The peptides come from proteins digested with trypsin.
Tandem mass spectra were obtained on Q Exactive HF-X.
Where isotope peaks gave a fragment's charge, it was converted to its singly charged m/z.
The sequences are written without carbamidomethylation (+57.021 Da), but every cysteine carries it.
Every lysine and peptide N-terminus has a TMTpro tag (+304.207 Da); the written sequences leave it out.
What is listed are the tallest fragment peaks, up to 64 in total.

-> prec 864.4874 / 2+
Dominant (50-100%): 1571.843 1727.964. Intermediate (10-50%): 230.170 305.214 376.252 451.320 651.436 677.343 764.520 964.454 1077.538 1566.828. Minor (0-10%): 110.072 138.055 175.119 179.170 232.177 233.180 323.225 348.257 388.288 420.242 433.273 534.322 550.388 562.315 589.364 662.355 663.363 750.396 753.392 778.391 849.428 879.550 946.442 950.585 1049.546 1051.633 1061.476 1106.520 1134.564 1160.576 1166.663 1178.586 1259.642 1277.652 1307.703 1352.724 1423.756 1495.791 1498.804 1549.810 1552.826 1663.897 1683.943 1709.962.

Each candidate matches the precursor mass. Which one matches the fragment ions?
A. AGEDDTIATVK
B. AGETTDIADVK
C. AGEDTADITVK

C
The b and y ions that match come to 13 for A, 10 for B and 19 for C.

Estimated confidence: very high
Peak annotations: [(1727.964, "prec"), (451.320, "y1"), (964.454, "b7"), (651.436, "y3"), (1077.538, "b8"), (677.343, "b4"), (764.520, "y4"), (376.252, "b1"), (305.214, "intact tag"), (550.388, "y2"), (1178.586, "b9"), (1051.633, "y7"), (1259.642, "b10-H2O"), (1277.652, "b10"), (1160.576, "b9-H2O"), (849.428, "b6"), (1352.724, "y10"), (879.550, "y5"), (562.315, "b3"), (778.391, "b5"), (348.257, "a1"), (950.585, "y6"), (433.273, "b2"), (534.322, "a3"), (1166.663, "y8"), (750.396, "a5"), (1049.546, "a8"), (946.442, "b7-H2O")]